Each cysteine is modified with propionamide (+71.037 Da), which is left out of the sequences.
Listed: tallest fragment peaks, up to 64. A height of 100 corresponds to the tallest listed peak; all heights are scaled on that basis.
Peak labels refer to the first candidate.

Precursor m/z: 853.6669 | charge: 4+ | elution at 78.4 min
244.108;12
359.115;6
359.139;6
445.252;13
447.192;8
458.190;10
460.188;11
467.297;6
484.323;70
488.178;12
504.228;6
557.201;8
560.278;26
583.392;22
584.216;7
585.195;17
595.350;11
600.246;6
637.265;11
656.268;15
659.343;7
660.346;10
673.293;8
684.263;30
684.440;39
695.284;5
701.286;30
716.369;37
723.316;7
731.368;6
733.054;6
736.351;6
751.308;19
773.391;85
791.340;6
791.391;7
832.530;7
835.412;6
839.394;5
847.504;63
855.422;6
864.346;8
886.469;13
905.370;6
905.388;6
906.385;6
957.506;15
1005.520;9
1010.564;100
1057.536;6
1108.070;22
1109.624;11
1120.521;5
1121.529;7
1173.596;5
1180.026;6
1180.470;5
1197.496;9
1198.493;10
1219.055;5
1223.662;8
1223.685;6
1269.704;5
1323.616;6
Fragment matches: 445.252 (y4); 560.278 (y5 +D); 659.343 (y6 +V); 716.369 (y7 +G); 773.391 (y8 +G); 886.469 (y9 +I); 957.506 (y10 +A); 1108.070 (y23 2+); 855.422 (y26 3+ +GYE); 637.265 (b5); 751.308 (b6 +N); 905.388 (b8 +PG); 1197.496 (b10 +YE); 504.228 (b4-H2O); 1180.470 (b10-NH3); 1219.055 (b23-H2O 2+); 723.316 (a6); 906.385 (b8 isotope); 1198.493 (b10 isotope)
Putative IDs:
1. CFSIDNPGYEPEVVAVHPGGDTVAIGGVDGNVR (confidence 90%)
Mass error: +5.4 ppm | Explained intensity: 32% | Bond coverage: 12 of 32 | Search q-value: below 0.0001 | Stretches of unproven order: C1-D5, Y9-E10, P11-V23, G30-R33

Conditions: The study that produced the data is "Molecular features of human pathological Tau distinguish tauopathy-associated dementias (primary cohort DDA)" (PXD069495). Source organism: Homo sapiens. Recorded for this sample: material: cerebral cortex; clinical group: chronic traumatic encephalopathy; extract: sarkosyl-insoluble fraction. For digestion, trypsin was used. Spectra were acquired on timsTOF Pro.